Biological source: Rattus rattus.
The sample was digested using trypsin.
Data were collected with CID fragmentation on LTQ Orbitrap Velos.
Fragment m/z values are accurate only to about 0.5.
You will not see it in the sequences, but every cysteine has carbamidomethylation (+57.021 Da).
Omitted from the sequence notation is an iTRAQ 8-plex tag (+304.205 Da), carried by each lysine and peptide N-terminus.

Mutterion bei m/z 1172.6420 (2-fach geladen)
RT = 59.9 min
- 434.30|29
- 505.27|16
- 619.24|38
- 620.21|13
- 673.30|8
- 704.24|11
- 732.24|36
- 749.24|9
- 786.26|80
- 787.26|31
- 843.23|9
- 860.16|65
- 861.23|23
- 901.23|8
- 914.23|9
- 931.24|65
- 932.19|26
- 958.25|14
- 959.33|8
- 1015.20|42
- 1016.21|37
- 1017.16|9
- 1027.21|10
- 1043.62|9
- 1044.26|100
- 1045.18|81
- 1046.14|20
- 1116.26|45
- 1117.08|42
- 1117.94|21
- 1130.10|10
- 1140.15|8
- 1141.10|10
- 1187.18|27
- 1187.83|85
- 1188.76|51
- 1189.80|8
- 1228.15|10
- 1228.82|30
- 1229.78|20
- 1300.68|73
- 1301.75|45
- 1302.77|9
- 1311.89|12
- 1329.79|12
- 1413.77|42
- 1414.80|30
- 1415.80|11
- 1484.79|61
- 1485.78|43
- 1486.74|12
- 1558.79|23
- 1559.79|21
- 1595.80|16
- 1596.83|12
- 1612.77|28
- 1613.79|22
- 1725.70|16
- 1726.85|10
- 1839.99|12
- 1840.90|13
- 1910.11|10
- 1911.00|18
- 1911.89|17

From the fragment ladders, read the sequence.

The 2+ precursor ion, m/z 1172.6420, has neutral mass 2343.269 Da.

y series | from C-terminus | start H2O + H+ (19.018):
y? 673.30: +654.28 = an open gap
y? 786.26: +112.96 = L/I
y? 901.23: +114.97 = D
y? 958.25: +57.02 = G
y? 1015.20: +56.95 = G
y? 1116.26: +101.06 = T
y? 1300.68: +184.42 = a gap that may be A + L/I, or P + S (this step gives no order)
y? 1413.77: +113.09 = L/I
y? 1484.79: +71.02 = A
y? 1612.77: +127.98 = Q
y? 1725.70: +112.93 = L/I
y? 1839.99: +114.29 = N
y? 1911.00: +71.01 = A
Subtracting the last y ion from MH+: 433.28 = E with the terminal +304.21

The b ladder begins at 1.007 (a proton) and is read from the N-terminus:
b1 434.30: +433.29 = E with the terminal +304.21
b2 505.27: +70.97 = A
b3 619.24: +113.97 = N
b4 732.24: +113.00 = L/I
b5 860.16: +127.92 = Q
b6 931.24: +71.08 = A
b7 1044.26: +113.02 = L/I
b9 1228.82: +184.56 = a gap that may be A + L/I, or P + S (this step gives no order)
b10 1329.79: +100.97 = T
b? 1558.79: +229.00 = a gap that may be D + N, or Q + T (this step gives no order)

Reading, N- to C-terminus: EANLQAL<184.56>TGGDL<654.28> (unresolved stretches are given as masses). Read L as L or I.

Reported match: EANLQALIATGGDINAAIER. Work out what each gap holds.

IA accounts for the 184.56 gap (calc. 184.121).
NAAIER accounts for the 654.28 gap (calc. 654.345).
Peptide mass: 2343.270 Da (calculated).

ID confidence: near certain
Ion assignments: b1 = 434.30; b2 = 505.27; b3 = 619.24; b3 isotope = 620.21; y6 = 673.30; a4 = 704.24; b4 = 732.24; y7 = 786.26; y7 isotope = 787.26; b5-NH3 = 843.23; b5 = 860.16; b5 isotope = 861.23; y8 = 901.23; b6-NH3 = 914.23; b6 = 931.24; b6 isotope = 932.19; y9 = 958.25; y9 isotope = 959.33; y10 = 1015.20; b7 = 1044.26; b7 isotope = 1045.18; y11 = 1116.26; b9 = 1228.82; b9 isotope = 1229.78; y13 = 1300.68; y13 isotope = 1301.75; b10 = 1329.79; y14 = 1413.77; y14 isotope = 1414.80; y15 = 1484.79; y15 isotope = 1485.78; b13 = 1558.79; b13 isotope = 1559.79; y16-NH3 = 1595.80; y16-NH3 isotope = 1596.83; y16 = 1612.77; y16 isotope = 1613.79; y17 = 1725.70; y17 isotope = 1726.85; y18 = 1839.99; y18 isotope = 1840.90; y19 = 1911.00; y19 isotope = 1911.89